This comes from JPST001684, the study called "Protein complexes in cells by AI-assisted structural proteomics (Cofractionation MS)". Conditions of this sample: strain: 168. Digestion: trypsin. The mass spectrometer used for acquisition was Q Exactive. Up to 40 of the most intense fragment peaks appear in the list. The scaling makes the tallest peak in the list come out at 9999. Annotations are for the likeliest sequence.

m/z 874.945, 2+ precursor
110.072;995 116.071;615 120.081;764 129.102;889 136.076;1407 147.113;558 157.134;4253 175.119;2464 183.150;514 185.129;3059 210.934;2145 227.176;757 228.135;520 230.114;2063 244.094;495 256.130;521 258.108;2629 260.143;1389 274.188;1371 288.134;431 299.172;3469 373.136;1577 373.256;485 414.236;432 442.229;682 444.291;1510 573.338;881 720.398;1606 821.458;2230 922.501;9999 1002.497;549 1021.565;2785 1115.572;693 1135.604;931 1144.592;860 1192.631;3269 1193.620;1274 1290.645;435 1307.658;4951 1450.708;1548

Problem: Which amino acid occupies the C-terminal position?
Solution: R, arginine.

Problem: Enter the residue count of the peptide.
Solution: 16 amino acid residues.

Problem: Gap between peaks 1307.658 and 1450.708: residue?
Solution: A difference of 143.050 is observed; it matches glutamate (E) with methylation, residue mass 143.058.

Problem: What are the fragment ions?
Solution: y1 +R at 175.119; y2 +V at 274.188; y3 +V at 373.256; y4 +A at 444.291; y5 +E at 573.338; y6 +F at 720.398; y7 +T at 821.458; y8 +T at 922.501; y9 +V at 1021.565; y10 +N at 1135.604; y11 +G at 1192.631; y12 +D at 1307.658; y13 +E[+14.0157] at 1450.708; b2 +AI at 185.129; b3 +N at 299.172; b4 +E[+14.0157] at 442.229; y12-NH3 at 1290.645; a2 at 157.134; a4 at 414.236; internal-IN at 228.135; internal-NE[+14.0157]-CO at 230.114; internal-NE[+14.0157] at 258.108; internal-NE[+14.0157]D at 373.136; imm F at 120.081

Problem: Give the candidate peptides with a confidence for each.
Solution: AINE[+14.0157]DGNVTTFEAVVR (confidence 90%)

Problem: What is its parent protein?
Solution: Aconitate hydratase A (citB, P09339), residues 867 to 882.

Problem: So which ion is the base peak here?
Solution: You are looking at y8 at m/z 922.501, which corresponds to the last 8 residues (TTFEAVVR), charge 1+.